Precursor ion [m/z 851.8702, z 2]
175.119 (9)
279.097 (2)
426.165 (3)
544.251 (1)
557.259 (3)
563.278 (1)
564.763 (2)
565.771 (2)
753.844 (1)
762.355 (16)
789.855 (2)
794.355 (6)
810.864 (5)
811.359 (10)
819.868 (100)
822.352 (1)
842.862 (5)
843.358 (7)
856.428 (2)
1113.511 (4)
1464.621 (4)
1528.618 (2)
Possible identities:
  DYFM[+15.9949]PC[+57.0215]PGRGHGHR - high
Modified residues: oxidation on M4 and carbamidomethylation on C6; Calculated monoisotopic mass: 1701.7253 Da; Precursor error: +0.3 ppm; Explained intensity: 88%; Backbone bonds with an ion: 6 of 13; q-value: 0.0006; Protein match: Hemopexin (HPX, P02790); Neutral mass: 1701.726 Da
Ions assigned:
175.119 (9) "y1"
279.097 (2) "b2"
426.165 (3) "b3"
544.251 (1) "?"
557.259 (3) "y10-NH3 2+"
563.278 (1) "y5"
564.763 (2) "?"
565.771 (2) "y10 2+"
753.844 (1) "?"
762.355 (16) "y13-CH4SO 2+"
789.855 (2) "?"
794.355 (6) "y13 2+"
810.864 (5) "?"
811.359 (10) "?"
819.868 (100) "prec-CH4SO 2+"
822.352 (1) "?"
842.862 (5) "prec-H2O 2+"
843.358 (7) "prec-NH3 2+"
856.428 (2) "y8-NH3"
1113.511 (4) "y10-NH3"
1464.621 (4) "b13-CH4SO"
1528.618 (2) "b13"

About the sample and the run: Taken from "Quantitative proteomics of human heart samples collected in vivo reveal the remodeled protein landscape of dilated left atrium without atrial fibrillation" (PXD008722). Sample source (organism): Homo sapiens. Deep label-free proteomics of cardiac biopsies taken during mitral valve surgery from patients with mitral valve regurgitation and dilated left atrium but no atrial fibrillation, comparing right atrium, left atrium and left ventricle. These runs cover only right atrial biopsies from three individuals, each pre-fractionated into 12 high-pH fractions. Conditions of this sample: material: right atrium biopsy; clinical group: mitral valve regurgitation; fraction: 7. The protein sample was treated with trypsin for digestion. The spectra come from Q Exactive, and fragmentation was by HCD.